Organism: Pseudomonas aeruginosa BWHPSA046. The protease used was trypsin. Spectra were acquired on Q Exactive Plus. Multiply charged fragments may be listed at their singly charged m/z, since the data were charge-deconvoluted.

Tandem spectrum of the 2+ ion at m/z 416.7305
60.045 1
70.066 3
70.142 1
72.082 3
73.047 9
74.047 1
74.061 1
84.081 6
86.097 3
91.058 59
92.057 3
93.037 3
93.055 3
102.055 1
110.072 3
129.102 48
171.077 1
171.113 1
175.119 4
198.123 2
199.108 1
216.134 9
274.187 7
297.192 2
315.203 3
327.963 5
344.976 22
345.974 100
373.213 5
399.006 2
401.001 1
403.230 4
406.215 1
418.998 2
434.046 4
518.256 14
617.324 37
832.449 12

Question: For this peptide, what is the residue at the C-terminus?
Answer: Arginine, written R.

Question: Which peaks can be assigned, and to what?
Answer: 175.119 = y1+ +R | 274.187 = y2+ +V | 403.230 = y3+ +E | 518.256 = y4+ +D | 617.324 = y5+ +V | 373.213 = y6++ +K | 216.134 = b2+ +SK | 315.203 = b3+ +V | 198.123 = b2-H2O+ | 199.108 = b2-NH3+ | 297.192 = b3-H2O+ | 60.045 = a1+ | 832.449 = precursor+ | 72.082 = immonium V | 84.081 = immonium K-NH3 | 102.055 = immonium E

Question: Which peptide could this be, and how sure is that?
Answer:
1. SKVDEVR [0.99]

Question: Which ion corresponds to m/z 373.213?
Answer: The m/z 373.213 peak is y6++, meaning the last 6 residues (KVDEVR), charge 2+.